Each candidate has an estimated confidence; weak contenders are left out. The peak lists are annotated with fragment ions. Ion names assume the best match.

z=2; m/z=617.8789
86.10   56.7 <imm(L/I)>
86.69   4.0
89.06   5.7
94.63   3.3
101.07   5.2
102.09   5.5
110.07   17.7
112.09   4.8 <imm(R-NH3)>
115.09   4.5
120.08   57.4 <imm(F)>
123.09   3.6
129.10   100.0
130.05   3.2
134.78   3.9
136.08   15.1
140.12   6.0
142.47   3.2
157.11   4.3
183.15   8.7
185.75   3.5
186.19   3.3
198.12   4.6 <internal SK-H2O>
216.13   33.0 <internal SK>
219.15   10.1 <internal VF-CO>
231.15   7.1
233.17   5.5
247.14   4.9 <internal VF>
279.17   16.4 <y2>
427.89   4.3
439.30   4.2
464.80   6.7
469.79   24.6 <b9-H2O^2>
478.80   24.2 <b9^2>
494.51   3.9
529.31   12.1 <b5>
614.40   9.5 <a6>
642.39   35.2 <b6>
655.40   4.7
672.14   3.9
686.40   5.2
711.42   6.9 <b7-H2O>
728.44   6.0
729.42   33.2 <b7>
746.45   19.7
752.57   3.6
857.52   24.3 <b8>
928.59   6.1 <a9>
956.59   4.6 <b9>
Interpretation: RASTLLSKVFL
Match confidence: very strong
Close rivals: none
Mods: none
Error: -1.0 ppm
Cleavages seen: 5 of 10
Protein match: Golgi-specific brefeldin A-resistance guanine nucleotide exchange factor 1 (GBF1, Q92538)
Protein positions: 1619-1629
Taxon: Homo sapiens
Measured neutral mass: 1233.743 Da
Residues the ladder does not order: R1-L5, F10-L11

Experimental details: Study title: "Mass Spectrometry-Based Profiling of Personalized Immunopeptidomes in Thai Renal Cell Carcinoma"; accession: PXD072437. Source species: Homo sapiens. Conditions of this sample: material: kidney tumour tissue; clinical group: renal cell carcinoma; extract: HLA class I immunopeptides (W6/32 immunoprecipitation); fraction: 8. These are peptides measured without any protease digest. The mass spectrometer used for acquisition was Q Exactive HF.